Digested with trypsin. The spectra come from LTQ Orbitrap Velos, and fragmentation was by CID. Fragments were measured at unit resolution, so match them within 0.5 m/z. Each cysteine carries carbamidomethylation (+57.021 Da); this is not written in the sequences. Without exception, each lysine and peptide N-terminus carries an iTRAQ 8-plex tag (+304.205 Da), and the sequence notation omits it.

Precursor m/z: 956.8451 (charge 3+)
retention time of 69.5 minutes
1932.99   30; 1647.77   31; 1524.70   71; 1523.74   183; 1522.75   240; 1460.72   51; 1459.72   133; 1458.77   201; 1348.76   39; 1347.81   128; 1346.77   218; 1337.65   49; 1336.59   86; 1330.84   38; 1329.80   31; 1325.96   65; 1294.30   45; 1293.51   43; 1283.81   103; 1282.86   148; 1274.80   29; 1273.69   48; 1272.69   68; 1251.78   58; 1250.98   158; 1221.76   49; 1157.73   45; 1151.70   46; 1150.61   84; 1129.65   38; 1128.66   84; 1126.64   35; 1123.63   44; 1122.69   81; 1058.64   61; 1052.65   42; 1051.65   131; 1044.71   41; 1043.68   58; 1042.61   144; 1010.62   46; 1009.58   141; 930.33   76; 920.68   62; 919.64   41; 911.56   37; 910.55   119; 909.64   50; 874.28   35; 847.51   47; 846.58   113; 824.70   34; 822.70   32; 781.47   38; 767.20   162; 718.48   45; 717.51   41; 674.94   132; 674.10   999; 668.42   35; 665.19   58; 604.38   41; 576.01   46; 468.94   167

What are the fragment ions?
468.94 (y5²⁺); 1051.65 (y6); 1150.61 (y7); 576.01 (y7²⁺); 1346.77 (y9); 674.10 (y9²⁺); 767.20 (y11²⁺); 1647.77 (y12); 824.70 (y12²⁺); 874.28 (y13²⁺); 668.42 (b3); 781.47 (b4); 910.55 (b5); 1009.58 (b6); 1221.76 (b8); 1336.59 (b9); 1522.75 (b11); 909.64 (b14²⁺); 1932.99 (b15); 717.51 (y3-H2O); 718.48 (y3-NH3); 919.64 (y5-NH3); 1329.80 (y9-NH3); 1058.64 (b17-H2O²⁺); 1122.69 (b7 or b18-H2O²⁺); 911.56 (b5 M+1); 1010.62 (b6 M+1); 1052.65 (y6 M+1); 1151.70 (y7 M+1); 1337.65 (b9 M+1); 1523.74 (b11 M+1)

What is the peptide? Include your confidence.
#1 SM(ox)EIEVLVDADPVVDNSQKR	99%

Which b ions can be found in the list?
b3, b4, b5, b6, b8, b9, b11, b14 and b15.